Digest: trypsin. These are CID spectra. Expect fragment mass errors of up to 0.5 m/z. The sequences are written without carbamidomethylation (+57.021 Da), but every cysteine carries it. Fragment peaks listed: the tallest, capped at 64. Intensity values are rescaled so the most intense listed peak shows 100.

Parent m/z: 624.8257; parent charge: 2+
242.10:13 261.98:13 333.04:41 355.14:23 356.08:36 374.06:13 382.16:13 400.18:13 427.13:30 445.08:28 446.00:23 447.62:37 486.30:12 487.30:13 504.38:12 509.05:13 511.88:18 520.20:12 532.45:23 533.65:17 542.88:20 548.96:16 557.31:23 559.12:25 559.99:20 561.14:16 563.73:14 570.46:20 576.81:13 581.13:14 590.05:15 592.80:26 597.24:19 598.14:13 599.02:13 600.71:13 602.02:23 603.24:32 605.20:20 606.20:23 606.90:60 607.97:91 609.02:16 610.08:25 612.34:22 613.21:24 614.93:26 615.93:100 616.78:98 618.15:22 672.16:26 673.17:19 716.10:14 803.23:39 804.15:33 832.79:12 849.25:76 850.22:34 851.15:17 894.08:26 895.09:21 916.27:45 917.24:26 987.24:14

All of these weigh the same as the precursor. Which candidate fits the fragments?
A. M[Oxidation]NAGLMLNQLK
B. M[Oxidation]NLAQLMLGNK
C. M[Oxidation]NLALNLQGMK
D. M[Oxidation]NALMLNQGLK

D: M[Oxidation]NALMLNQGLK.

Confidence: high, 95%
Peak identities: 615.93 [prec-H2O^2], 916.27 [y8], 333.04 [b3], 803.23 [y7], 427.13 [y4-H2O], 445.08 [y4], 917.24 [y8 isotope], 672.16 [y6 or b6-H2O], 559.12 [y5], 446.00 [b4], 987.24 [y9], 261.98 [b2]